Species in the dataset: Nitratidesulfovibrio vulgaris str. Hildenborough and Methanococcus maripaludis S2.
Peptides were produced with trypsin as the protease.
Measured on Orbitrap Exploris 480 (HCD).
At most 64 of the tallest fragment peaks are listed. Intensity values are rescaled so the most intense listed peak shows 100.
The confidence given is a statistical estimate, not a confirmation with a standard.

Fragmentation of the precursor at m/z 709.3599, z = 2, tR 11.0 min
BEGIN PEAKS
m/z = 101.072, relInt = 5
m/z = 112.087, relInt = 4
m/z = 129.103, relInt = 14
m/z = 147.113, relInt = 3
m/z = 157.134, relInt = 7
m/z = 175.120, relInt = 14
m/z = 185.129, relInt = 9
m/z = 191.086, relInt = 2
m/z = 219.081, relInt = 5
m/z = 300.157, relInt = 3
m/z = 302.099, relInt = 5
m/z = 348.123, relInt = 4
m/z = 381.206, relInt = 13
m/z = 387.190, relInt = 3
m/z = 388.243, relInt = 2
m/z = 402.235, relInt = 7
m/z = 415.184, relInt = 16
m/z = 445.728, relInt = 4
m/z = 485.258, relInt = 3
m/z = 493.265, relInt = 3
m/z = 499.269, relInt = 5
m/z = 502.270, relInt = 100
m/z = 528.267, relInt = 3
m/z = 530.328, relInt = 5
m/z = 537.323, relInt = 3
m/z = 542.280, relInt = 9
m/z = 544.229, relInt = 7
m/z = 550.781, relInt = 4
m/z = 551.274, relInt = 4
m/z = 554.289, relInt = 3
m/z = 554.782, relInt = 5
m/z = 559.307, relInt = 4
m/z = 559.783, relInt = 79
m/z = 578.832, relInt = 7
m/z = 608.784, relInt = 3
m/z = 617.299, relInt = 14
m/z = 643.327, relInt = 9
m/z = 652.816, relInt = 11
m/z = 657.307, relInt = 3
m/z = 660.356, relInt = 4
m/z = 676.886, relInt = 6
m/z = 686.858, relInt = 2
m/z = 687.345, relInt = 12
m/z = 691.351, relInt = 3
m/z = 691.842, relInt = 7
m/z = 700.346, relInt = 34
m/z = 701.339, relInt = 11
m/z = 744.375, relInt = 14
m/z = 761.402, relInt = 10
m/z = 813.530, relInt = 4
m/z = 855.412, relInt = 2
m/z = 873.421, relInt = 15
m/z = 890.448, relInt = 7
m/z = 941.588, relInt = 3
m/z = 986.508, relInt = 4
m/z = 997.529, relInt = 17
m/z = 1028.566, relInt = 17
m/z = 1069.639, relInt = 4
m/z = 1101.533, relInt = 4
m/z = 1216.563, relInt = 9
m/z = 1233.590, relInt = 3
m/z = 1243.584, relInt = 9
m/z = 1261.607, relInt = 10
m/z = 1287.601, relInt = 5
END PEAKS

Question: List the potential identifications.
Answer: IADDLETTGNGRR (near certain, 99%)

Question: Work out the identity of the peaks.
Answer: 175.12 = y1 | 388.24 = y3 | 559.31 = y5 | 660.36 = y6 | 761.40 = y7 | 381.21 = y7^2 | 890.45 = y8 | 445.73 = y8^2 | 502.27 = y9^2 | 559.78 = y10^2 | 1233.59 = y11 | 617.30 = y11^2 | 652.82 = y12^2 | 185.13 = b2 | 300.16 = b3 | 415.18 = b4 | 528.27 = b5 | 657.31 = b6 | 485.26 = y4-NH3 | 542.28 = y5-NH3 | 643.33 = y6-NH3 | 744.38 = y7-NH3 | 873.42 = y8-NH3 | 986.51 = y9-NH3 | 493.27 = y9-H2O^2 | 1101.53 = y10-NH3 | 550.78 = y10-H2O^2 | 551.27 = y10-NH3^2 | 1216.56 = y11-NH3 | 608.78 = y11-NH3^2 | 1287.60 = y12-NH3 | 157.13 = a2 | 387.19 = a4 | 700.35 = parent-H2O^2 | 302.10 = internal ADD | 112.09 = immonium R-NH3